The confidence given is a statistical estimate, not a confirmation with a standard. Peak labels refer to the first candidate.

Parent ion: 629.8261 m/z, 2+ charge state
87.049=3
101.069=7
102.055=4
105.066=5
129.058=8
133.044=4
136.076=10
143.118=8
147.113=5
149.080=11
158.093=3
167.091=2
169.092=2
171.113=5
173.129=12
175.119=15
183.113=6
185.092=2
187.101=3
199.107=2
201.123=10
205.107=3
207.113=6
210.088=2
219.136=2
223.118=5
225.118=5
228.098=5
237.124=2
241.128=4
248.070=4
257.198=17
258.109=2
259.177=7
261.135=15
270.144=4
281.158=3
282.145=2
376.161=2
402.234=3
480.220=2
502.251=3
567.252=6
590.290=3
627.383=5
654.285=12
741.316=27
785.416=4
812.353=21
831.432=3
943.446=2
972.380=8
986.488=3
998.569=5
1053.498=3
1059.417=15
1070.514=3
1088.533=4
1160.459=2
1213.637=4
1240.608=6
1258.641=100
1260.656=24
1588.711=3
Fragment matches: 175.119 (y1 +R) | 831.432 (y6) | 1088.533 (y8 +QE) | 171.113 (b2 +AV) | 158.093 (y1-NH3) | 943.446 (y7-NH3) | 1070.514 (y8-H2O) | 281.158 (b3-H2O) | 282.145 (b3-NH3) | 143.118 (a2) | 1258.641 (p) | 102.055 (immonium E)
ID: AVQEEEERIR
Chance of being right: 0.90
Chemical formula: C51H87N17O20 | Precursor mass error: +5.0 ppm | Share of listed intensity explained: 31% | Backbone bonds with an ion: 3 of 9 | Neutral mass: 1257.638 Da | Order not shown by the fragments: A1-V2, Q3-E4, E5-I9

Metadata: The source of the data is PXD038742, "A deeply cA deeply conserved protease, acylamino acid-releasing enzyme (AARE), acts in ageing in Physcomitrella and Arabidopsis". Recorded for this sample: organism: Physcomitrella patens. The protein sample was treated with trypsin for digestion. Recorded on Q Exactive.